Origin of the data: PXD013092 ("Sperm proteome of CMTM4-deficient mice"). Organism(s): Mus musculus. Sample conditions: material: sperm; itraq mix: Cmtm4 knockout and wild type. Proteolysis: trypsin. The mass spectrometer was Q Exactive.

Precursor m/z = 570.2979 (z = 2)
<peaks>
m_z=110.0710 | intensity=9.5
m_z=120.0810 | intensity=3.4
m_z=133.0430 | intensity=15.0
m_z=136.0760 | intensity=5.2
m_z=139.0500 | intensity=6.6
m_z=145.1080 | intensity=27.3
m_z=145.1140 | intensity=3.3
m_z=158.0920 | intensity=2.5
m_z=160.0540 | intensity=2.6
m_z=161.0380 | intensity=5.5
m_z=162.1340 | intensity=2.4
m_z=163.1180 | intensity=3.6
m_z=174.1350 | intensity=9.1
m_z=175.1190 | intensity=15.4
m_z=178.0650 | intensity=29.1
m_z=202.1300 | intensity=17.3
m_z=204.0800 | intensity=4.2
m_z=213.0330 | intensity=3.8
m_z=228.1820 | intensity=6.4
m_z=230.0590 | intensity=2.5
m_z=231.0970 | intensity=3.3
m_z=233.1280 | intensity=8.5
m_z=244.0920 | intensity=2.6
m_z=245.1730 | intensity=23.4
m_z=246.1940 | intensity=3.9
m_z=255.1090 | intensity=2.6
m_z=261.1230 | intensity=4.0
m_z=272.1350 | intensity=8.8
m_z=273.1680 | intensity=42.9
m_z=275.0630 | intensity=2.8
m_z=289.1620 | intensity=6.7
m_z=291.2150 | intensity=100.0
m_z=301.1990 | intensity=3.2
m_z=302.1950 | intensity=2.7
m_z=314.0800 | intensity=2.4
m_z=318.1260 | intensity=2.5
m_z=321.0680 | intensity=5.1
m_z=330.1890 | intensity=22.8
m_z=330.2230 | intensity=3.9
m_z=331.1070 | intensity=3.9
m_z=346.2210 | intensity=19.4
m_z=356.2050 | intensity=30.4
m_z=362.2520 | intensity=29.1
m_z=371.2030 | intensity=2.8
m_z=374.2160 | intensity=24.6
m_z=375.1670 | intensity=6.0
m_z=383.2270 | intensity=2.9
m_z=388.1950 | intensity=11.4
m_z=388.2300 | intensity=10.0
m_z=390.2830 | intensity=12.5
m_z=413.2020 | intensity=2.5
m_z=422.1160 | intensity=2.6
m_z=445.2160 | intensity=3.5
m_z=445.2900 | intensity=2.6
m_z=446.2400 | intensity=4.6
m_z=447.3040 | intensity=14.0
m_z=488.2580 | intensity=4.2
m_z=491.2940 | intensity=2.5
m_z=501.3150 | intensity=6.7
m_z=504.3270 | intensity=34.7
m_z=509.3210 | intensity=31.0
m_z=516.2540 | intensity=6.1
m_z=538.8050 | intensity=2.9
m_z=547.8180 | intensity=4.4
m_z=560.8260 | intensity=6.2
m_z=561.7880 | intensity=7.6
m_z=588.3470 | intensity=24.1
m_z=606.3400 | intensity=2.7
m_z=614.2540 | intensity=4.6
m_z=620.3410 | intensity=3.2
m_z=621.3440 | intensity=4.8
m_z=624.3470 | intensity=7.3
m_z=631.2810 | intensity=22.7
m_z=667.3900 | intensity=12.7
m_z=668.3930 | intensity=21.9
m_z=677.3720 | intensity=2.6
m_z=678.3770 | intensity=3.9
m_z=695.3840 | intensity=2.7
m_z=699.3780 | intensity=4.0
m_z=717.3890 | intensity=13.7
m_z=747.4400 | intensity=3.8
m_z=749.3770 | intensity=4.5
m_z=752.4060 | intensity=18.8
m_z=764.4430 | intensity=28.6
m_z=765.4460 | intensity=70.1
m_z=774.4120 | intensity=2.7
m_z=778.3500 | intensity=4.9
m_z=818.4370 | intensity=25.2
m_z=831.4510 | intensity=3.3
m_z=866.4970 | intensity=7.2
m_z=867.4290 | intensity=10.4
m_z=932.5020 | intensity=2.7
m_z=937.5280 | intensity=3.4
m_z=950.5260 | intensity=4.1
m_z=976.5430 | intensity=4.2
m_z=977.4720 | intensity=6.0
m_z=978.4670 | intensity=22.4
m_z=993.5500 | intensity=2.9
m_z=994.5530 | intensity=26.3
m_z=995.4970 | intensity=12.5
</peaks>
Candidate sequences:
* (+144.10)-QDGADFAK(+144.10) | 99%
Mods: an iTRAQ 4-plex tag on the N-terminus and an iTRAQ 4-plex tag on K8
Calculated monoisotopic mass: 1138.5862 Da
Mass error: -4.4 ppm
Matched intensity: 33%
Protein match: Fructose-bisphosphate aldolase (Aldoart2, A6ZI47)
Taxon: Mus musculus
Precursor neutral mass: 1138.581 Da
Fragment ions: 120.0810 imm. F | 145.1080 whole tag | 244.0920 int DGA | 245.1730 a1 | 273.1680 b1 | 291.2150 y1 | 362.2520 y2 | 388.1950 b2 | 445.2160 b3 | 488.2580 a4 | 509.3210 y3 | 516.2540 b4 | 561.7880 parent-NH3^2 | 606.3400 y4-H2O | 614.2540 b5-NH3 | 624.3470 y4 | 631.2810 b5 | 677.3720 y5-H2O | 695.3840 y5 | 752.4060 y6 | 778.3500 b6 | 867.4290 y7